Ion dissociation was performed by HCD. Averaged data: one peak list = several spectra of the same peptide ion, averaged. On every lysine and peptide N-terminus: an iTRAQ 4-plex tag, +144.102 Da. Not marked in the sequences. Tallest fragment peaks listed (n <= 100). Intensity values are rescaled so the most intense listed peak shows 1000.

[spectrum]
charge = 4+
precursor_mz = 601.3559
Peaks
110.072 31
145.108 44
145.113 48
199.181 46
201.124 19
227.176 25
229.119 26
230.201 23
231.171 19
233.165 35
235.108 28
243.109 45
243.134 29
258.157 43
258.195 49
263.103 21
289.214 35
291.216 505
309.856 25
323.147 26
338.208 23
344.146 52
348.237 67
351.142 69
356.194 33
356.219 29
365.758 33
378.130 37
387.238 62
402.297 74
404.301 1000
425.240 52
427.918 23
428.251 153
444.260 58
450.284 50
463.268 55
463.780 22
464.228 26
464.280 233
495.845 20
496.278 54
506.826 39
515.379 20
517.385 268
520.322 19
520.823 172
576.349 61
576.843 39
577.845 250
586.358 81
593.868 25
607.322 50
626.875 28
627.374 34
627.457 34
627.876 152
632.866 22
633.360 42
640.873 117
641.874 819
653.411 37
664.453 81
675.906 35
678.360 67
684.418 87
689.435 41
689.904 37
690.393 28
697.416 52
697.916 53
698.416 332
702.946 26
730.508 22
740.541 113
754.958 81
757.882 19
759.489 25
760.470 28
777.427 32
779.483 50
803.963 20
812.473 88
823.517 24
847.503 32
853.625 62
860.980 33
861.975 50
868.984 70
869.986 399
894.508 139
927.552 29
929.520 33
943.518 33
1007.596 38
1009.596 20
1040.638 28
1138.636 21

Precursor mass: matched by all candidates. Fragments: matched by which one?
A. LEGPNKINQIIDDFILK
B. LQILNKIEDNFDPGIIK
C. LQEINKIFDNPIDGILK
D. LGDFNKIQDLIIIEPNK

A (LEGPNKINQIIDDFILK). Matched b and y ions per candidate: 21 for A, 5 for B, 7 for C and 2 for D.

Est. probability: 0.99
Fragment assignments: 291.22: y1, 404.30: y2, 517.39: y3, 664.45: y4, 779.48: y5, 894.51: y6, 1007.60: y7, 258.20: b1, 387.24: b2, 444.26: b3, 927.55: b6, 464.28: b6^2, 1040.64: b7, 520.82: b7^2, 577.85: b8^2, 641.87: b9^2, 698.42: b10^2, 754.96: b11^2, 812.47: b12^2, 869.99: b13^2, 943.52: b14^2, 632.87: b9-H2O^2, 633.36: b9-NH3^2, 689.90: b10-NH3^2, 803.96: b12-NH3^2, 860.98: b13-H2O^2, 230.20: a1, 199.18: internal II-CO, 201.12: internal ID-CO, 227.18: internal II, 229.12: internal ID, 235.11: internal DF-CO, 243.11: internal NQ, 263.10: internal DF, 344.15: internal IDD, 356.19: internal INQ, 378.13: internal DDF, 145.11: cleaved tag